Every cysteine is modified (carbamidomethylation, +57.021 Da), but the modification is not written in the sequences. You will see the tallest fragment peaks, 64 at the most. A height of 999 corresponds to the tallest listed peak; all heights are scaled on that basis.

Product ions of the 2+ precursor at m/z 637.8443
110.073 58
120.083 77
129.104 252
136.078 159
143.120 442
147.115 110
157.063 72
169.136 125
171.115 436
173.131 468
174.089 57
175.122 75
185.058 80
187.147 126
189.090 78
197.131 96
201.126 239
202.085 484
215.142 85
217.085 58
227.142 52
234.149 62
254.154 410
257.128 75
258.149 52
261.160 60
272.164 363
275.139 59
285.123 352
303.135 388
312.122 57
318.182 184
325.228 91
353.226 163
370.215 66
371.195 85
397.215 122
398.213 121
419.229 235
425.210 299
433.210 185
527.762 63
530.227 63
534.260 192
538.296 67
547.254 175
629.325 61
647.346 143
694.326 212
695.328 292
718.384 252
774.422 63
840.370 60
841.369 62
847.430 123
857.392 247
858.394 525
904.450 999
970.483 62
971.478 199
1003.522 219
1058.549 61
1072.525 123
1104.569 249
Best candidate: AVTVGEAIDGGASK - 0.99
Mods: none | Formula: C53H91N15O21 | Theoretical neutral mass: 1273.6514 Da | Explained intensity: 42% | Bond coverage: 10 of 13 | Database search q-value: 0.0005 | Protein: Cell wall protein (CNY62_07705, A0A1D2LPM3) | Location: 31-44 | Taxon: Brochothrix thermosphacta | Peptide ends: one end was not made by the enzyme | Order taken from the database: A1-V2, G10-A12
Fragment assignments:
y10 904.450
a2 143.120
b2 171.115
b3-H2O 254.154
b3 272.164
y1-H2O 129.104
y8 718.384
y12 1104.569
y5 419.229
y11 1003.522
y6 534.260
b4-H2O 353.226
y7 647.346
y9 847.430
y1 147.115
int(GEAI) 371.195
y2 234.149
prec-NH3++ 629.325
int(TVG) 258.149

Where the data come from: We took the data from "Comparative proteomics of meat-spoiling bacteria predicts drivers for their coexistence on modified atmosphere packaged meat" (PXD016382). Sample conditions: material: bacterial cells; medium: meat simulation medium; time: exponential growth phase. Digestion enzyme: trypsin. MS instrument: Q Exactive HF-X | fragmentation: HCD.